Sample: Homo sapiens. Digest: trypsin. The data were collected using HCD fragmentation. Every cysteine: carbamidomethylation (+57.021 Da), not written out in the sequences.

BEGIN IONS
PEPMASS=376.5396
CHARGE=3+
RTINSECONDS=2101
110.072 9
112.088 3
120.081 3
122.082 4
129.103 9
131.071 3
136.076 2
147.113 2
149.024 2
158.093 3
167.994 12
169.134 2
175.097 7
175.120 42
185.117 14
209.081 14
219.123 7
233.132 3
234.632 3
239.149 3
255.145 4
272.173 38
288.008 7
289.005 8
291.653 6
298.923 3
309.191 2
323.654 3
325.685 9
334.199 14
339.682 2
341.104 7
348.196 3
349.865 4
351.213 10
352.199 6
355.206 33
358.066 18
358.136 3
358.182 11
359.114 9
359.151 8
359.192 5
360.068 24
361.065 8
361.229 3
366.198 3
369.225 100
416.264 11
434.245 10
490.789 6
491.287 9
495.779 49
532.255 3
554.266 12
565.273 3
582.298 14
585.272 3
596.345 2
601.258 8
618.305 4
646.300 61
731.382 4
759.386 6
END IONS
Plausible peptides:
1) M[Oxidation]IRDNLPPR (confidence 99%)
Modified residues: oxidation on M1 | Precursor mass error: +4.7 ppm | Bond coverage: 7 of 8 | Species: Homo sapiens | Neutral mass: 1126.597 Da
What each peak is:
| m/z | ion |
|---|---|
| 369.225 | y3 |
| 646.300 | b5 |
| 175.120 | y1 |
| 272.173 | y2 |
| 355.206 | p-CH4SO³⁺ |
| 185.117 | y3²⁺ |
| 582.298 | b5-CH4SO |
| 351.213 | y3-H2O |
| 434.245 | y7²⁺ |
| 352.199 | y3-NH3 |
| 490.789 | y8²⁺ |
| 759.386 | b6 |
| 255.145 | y2-NH3 |
| 618.305 | a5 |
| 323.654 | b5²⁺ |
| 158.093 | y1-NH3 |
| 532.255 | b4 |
| 233.132 | a2 |
| 112.088 | immonium R-NH3 |